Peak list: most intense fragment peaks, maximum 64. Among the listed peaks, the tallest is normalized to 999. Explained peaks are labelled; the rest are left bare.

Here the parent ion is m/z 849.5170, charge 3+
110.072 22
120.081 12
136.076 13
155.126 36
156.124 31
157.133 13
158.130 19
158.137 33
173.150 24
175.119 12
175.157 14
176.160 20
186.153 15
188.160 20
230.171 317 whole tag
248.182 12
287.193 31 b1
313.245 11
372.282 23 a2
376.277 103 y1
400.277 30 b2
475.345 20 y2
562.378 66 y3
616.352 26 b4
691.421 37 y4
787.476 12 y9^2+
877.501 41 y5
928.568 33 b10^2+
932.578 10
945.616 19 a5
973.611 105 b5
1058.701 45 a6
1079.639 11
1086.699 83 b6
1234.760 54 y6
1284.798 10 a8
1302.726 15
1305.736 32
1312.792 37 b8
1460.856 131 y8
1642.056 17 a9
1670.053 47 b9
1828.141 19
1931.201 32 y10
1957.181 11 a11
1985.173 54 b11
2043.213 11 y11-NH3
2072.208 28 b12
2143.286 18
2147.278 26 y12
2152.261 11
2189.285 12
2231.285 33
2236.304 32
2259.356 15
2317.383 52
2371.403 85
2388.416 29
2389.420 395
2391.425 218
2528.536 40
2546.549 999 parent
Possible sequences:
1. [+229.1629]-GLSEK[+229.1629]LPEK[+229.1629]WESVK[+229.1629] | 0.99
Modifications: a TMT 6/10/11-plex tag on the N-terminus, a TMT 6/10/11-plex tag on K5, a TMT 6/10/11-plex tag on K9 and a TMT 6/10/11-plex tag on K14 | Formula: C106[13C]16H200N22[15N]4O31 | Precursor error: +0.0 ppm | Bonds covered: 11 of 13 | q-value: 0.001 | Protein match: Ribosomal L1 domain-containing protein 1 (RSL1D1, O76021) | Location: 236-249 | Protein's organism: Homo sapiens | Order taken from the database: S3-E4, P7-E8

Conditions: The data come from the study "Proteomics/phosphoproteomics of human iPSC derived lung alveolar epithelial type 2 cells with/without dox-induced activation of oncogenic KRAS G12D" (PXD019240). Source species: Homo sapiens. Digested with trypsin. Spectra from Q Exactive HF-X. Fragment m/z values are singly charged equivalents where a charge could be assigned, and as recorded otherwise.